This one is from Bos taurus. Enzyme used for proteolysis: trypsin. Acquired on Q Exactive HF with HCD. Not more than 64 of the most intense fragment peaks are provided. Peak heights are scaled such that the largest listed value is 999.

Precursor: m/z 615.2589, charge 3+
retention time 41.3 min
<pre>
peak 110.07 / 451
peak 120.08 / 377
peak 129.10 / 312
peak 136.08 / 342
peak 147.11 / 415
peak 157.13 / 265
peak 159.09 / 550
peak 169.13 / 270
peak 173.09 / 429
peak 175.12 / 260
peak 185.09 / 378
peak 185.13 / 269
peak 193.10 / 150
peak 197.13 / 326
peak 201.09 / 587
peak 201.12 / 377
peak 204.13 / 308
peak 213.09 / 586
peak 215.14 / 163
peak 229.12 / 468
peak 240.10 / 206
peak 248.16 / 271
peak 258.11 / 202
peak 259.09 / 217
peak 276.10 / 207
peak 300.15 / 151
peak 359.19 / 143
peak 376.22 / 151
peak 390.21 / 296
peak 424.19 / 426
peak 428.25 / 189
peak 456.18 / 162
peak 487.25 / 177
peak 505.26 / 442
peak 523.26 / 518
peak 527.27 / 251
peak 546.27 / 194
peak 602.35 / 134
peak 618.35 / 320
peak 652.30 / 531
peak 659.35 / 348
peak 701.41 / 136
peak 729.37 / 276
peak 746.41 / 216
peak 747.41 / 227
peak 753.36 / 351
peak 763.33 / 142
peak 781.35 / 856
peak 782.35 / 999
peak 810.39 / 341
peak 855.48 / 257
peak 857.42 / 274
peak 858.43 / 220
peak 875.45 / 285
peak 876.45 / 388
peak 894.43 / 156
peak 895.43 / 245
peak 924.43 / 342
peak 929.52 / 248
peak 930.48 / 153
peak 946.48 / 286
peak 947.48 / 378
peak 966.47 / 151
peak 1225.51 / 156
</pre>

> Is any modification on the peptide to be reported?
No, none.

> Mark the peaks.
{"y1+": 147.11, "y2+": 204.13, "y3+": 390.21, "y4+": 527.27, "y6+": 753.36, "y7+": 810.39, "y8+": 924.43, "y11+": 1225.51, "b2+": 213.09, "b4+": 456.18, "y1-H2O+": 129.10, "a2+": 185.09, "imm(H)": 110.07, "imm(Y)": 136.08, "imm(W)": 159.09}

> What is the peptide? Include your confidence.
1) PDWGYDGENGPEHWGK - near certain

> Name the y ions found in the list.
y1, y2, y3, y4, y6, y7, y8 and y11.